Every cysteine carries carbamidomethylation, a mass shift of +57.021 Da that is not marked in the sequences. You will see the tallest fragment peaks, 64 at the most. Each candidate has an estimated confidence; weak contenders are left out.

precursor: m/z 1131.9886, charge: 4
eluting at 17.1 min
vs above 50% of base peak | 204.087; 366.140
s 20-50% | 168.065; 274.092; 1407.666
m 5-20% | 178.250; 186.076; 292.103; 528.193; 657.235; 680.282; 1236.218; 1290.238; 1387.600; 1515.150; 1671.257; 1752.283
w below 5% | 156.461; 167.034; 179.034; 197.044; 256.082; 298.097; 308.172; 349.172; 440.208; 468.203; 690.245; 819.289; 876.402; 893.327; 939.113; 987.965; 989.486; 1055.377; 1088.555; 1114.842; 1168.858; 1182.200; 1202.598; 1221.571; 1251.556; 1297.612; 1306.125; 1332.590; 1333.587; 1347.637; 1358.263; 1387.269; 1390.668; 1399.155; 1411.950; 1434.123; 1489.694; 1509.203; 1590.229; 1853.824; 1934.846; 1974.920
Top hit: LGHCPDPVLVNGEFSSSGPVN(+1913.68)VSDK (90%)
Mods: an N-glycan of composition HexNAc4Hex5NeuAc1 on N21
Chemical formula: C185H294N36O92S
Monoisotopic mass: 4523.9154 Da
From protein: C4b-binding protein beta chain (C4BPB, P20851)
Measured neutral mass: 4523.925 Da
Residues the ladder does not order: L1-H3, P5-D6, P7-V8, G12-V22, S23-K25
Assignments: 349.172 -> y3 | 308.172 -> b3 | 468.203 -> b4 | 680.282 -> b6 | 876.402 -> b8 | 989.486 -> b9 | 1088.555 -> b10 | 1202.598 -> b11 | 440.208 -> a4 | 168.065 -> oxonium HexNAc-2H2O | 186.076 -> oxonium HexNAc-H2O | 204.087 -> oxonium HexNAc | 274.092 -> oxonium NeuAc-H2O | 292.103 -> oxonium NeuAc | 366.140 -> oxonium HexHexNAc | 528.193 -> oxonium Hex2HexNAc | 657.235 -> oxonium HexHexNAcNeuAc | 1306.125 -> Y0^2 | 1407.666 -> Y1^2 | 1509.203 -> Y2^2 | 1590.229 -> Y3^2 | 1671.257 -> Y4^2 | 1752.283 -> Y5^2 | 298.097 -> HC internal

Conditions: Source organism: Homo sapiens. Experimental condition: material: blood plasma IgG; clinical group: healthy control. The sample was digested using trypsin. The mass spectrometer used was Orbitrap Fusion Lumos, with HCD as the fragmentation method.